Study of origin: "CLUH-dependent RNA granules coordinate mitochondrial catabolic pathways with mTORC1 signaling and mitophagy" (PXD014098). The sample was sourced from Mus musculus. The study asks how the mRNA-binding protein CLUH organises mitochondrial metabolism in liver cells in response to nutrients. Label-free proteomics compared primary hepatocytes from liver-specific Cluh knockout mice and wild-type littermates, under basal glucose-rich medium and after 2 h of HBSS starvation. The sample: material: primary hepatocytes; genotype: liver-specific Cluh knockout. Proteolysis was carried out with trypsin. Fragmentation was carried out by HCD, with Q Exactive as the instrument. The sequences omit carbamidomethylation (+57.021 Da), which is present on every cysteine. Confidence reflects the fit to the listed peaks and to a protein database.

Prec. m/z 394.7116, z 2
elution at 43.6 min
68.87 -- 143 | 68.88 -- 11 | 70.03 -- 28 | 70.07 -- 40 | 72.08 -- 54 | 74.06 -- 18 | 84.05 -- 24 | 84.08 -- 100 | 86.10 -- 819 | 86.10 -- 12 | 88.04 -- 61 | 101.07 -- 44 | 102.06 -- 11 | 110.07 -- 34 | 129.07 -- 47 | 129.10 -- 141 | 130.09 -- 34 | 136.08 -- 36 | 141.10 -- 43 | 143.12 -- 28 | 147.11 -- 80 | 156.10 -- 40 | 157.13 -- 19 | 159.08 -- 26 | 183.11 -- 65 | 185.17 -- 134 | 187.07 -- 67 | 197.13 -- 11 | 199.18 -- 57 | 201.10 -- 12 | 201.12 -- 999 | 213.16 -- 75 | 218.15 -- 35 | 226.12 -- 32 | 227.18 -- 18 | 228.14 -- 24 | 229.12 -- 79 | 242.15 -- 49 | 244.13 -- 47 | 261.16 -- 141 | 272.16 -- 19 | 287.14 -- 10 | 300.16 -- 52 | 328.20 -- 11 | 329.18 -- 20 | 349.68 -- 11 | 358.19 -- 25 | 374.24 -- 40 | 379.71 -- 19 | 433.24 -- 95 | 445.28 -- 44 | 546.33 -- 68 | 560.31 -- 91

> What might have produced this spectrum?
{"DIDALNK": 0.98}

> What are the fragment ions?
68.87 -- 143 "?" | 68.88 -- 11 "?" | 70.03 -- 28 "?" | 70.07 -- 40 "?" | 72.08 -- 54 "?" | 74.06 -- 18 "?" | 84.05 -- 24 "?" | 84.08 -- 100 "imm K-17" | 86.10 -- 819 "imm L/I" | 86.10 -- 12 "?" | 88.04 -- 61 "a1" | 101.07 -- 44 "?" | 102.06 -- 11 "?" | 110.07 -- 34 "?" | 129.07 -- 47 "?" | 129.10 -- 141 "y1-18" | 130.09 -- 34 "y1-17" | 136.08 -- 36 "?" | 141.10 -- 43 "?" | 143.12 -- 28 "?" | 147.11 -- 80 "y1" | 156.10 -- 40 "?" | 157.13 -- 19 "?" | 159.08 -- 26 "internal DA-28" | 183.11 -- 65 "?" | 185.17 -- 134 "?" | 187.07 -- 67 "internal DA" | 197.13 -- 11 "?" | 199.18 -- 57 "?" | 201.10 -- 12 "?" | 201.12 -- 999 "a2" | 213.16 -- 75 "?" | 218.15 -- 35 "?" | 226.12 -- 32 "?" | 227.18 -- 18 "?" | 228.14 -- 24 "internal LN" | 229.12 -- 79 "b2" | 242.15 -- 49 "?" | 244.13 -- 47 "y2-17" | 261.16 -- 141 "y2" | 272.16 -- 19 "?" | 287.14 -- 10 "?" | 300.16 -- 52 "internal IDA" | 328.20 -- 11 "y6-18^2" | 329.18 -- 20 "?" | 349.68 -- 11 "?" | 358.19 -- 25 "?" | 374.24 -- 40 "y3" | 379.71 -- 19 "?" | 433.24 -- 95 "?" | 445.28 -- 44 "y4" | 546.33 -- 68 "?" | 560.31 -- 91 "y5"

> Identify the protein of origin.
Aldo-keto reductase family 1 member D1 (Akr1d1, Q8VCX1), residues 297 to 303.